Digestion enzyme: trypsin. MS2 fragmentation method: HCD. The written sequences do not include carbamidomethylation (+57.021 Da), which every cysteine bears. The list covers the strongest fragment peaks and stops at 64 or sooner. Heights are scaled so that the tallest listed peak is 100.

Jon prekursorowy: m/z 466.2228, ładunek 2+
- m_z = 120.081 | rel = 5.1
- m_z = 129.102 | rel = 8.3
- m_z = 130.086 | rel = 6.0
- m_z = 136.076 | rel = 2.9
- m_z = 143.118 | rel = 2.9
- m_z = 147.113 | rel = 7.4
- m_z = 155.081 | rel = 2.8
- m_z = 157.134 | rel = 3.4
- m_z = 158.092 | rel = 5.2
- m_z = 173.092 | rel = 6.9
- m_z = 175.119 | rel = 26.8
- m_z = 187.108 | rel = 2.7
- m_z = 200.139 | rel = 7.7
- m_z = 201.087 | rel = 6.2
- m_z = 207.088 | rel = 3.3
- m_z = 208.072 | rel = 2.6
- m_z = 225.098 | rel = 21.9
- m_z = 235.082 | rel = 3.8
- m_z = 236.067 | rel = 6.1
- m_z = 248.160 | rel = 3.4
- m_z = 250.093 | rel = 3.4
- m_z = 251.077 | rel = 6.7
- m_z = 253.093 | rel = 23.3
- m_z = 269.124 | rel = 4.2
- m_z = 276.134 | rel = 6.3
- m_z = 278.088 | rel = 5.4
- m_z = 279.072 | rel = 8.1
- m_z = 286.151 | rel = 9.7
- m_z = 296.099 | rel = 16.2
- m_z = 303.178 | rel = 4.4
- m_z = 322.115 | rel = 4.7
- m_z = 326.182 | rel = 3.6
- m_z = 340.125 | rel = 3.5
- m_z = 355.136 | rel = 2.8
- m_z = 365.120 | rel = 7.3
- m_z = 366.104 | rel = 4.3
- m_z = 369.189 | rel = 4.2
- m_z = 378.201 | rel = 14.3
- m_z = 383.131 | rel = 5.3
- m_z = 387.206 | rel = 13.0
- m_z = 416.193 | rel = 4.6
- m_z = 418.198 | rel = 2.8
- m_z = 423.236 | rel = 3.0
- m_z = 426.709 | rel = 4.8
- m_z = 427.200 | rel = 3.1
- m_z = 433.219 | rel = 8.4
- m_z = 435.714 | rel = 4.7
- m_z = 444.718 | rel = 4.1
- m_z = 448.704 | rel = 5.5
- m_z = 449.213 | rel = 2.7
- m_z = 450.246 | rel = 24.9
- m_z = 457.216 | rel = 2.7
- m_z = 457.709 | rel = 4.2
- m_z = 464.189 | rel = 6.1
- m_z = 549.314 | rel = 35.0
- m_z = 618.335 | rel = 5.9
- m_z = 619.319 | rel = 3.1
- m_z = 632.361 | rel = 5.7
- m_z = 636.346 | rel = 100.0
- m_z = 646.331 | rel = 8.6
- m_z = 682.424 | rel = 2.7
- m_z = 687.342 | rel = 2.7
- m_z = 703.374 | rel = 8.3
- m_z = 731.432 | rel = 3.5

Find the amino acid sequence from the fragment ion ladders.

Converting the precursor at m/z 466.2228 (2+) to neutral mass gives 930.431 Da.

Take water plus a proton (19.018) as the start and read the y series from the C-terminus:
y1 175.119: +156.101 = R
y2 303.178: +128.059 = Q
y3 450.246: +147.068 = F
y4 549.314: +99.068 = V
y5 636.346: +87.032 = S
Difference between MH+ and the last y ion: 295.09 = unidentified residues

b series read N-terminus first; origin at a proton (1.007):
b ion 296.099: +295.092 = unidentified residues
b ion 383.131: +87.032 = S

From these steps alone: [gap 295.092]SVFQR.

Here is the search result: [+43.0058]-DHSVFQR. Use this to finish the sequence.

The gap of 295.092 is [+43.0058]-DH, calculated 295.092.
The whole peptide comes to 930.431 Da, against 930.431 measured.

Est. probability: 99%
Peak identities:
* 120.08 = immonium F
* 158.09 = y1-NH3
* 175.12 = y1
* 187.11 = int. SV
* 207.09 = int. HS-H2O
* 225.10 = int. HS
* 276.13 = int. FQ
* 278.09 = b2-H2O
* 286.15 = y2-NH3
* 296.10 = b2
* 303.18 = y2
* 355.14 = a3
* 365.12 = b3-H2O
* 378.20 = y6-H2O++
* 383.13 = b3
* 387.21 = y6++
* 433.22 = y3-NH3
* 450.25 = y3
* 457.22 = precursor-H2O++
* 457.71 = precursor-NH3++
* 464.19 = b4-H2O
* 549.31 = y4
* 618.34 = y5-H2O
* 619.32 = y5-NH3
* 636.35 = y5